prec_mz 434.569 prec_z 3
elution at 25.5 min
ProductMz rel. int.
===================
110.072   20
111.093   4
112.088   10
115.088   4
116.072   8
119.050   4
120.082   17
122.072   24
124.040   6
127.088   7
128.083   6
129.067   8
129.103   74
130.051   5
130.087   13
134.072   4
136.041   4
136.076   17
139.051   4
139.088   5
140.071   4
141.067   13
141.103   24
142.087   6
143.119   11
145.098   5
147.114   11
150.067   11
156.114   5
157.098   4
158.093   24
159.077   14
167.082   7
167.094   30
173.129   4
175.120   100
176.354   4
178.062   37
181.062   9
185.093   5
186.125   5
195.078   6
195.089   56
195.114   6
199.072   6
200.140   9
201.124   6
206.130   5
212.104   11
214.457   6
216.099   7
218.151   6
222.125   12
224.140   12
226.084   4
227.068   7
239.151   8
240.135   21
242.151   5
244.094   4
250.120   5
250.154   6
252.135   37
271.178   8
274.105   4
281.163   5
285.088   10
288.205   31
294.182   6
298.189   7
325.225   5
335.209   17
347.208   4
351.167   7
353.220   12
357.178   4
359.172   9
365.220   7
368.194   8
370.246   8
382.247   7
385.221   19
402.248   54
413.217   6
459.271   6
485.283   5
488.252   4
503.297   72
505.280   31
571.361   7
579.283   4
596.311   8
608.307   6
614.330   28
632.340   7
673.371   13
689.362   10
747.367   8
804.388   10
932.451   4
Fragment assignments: y(1) +R 175.120, y(2) +L 288.205, y(3) +N 402.248, y(4) +T 503.297, y(5) +E 632.340, y(6) +D[Carbamidomethyl] 804.388, y(7) +Q 932.451, b(3) +QKL 370.246, y(1)-NH3 158.093, y(2)-NH3 271.178, y(3)-NH3 385.221, y(4)-H2O 485.283, y(5)-H2O 614.330, b(2)-H2O 239.151, b(2)-NH3 240.135, b(3)-NH3 353.220, R-NH3 immonium 112.088
Shortlist:
* QKLQD[Carbamidomethyl]ETNLR (0.50)
* QKLQDE[Carbamidomethyl]TNLR (0.25)

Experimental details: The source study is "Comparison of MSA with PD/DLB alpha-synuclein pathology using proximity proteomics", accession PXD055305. The material is from Homo sapiens. BAR proximity biotinylation on striatal and midbrain sections; streptavidin magnetic bead capture; in-gel trypsin digestion; LC-MS/MS on Orbitrap Fusion; quantified by MaxQuant LFQ and Scaffold total normalized spectra. Experimental condition: material: post-mortem brain sections (striatum and midbrain, pooled); extract: streptavidin bead capture of BAR-biotinylated proteins. Proteolysis: trypsin. Fragmentation was carried out by HCD, with Orbitrap Fusion as the instrument.